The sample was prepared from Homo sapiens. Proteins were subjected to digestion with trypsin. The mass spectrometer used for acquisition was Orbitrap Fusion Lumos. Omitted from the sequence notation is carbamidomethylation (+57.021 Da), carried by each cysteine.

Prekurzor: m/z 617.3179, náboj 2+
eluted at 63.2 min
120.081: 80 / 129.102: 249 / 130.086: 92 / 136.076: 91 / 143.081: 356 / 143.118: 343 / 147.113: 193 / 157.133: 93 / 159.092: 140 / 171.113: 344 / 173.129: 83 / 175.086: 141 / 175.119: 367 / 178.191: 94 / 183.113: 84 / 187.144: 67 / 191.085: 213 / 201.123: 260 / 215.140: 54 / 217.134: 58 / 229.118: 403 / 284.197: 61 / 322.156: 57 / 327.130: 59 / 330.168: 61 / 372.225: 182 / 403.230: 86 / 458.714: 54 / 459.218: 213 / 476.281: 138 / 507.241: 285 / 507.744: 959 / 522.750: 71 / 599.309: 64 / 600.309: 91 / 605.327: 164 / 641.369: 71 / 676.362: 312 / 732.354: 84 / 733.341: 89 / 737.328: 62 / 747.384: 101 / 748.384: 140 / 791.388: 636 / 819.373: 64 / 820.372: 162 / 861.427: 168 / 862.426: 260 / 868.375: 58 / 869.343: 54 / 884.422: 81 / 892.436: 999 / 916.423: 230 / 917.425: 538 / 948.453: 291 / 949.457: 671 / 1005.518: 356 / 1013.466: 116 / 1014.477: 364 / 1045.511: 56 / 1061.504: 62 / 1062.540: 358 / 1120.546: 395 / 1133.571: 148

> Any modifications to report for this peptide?
None to report.

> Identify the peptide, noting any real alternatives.
IDITDAETLSR, probability 99%

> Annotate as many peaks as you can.
892.44: y8
791.39: y7
229.12: b2
1120.55: y10
175.12: y1
1005.52: y9
676.36: y6
201.12: a2
605.33: y5
476.28: y4
330.17: y6-NH3++
Apparently also in the isolation window: VALSNMNVIDR, charge 2, m/z 616.33; its peaks: b2 171.11, b3 284.20, y3 403.23, y6 747.38, y7 861.43, y8 948.45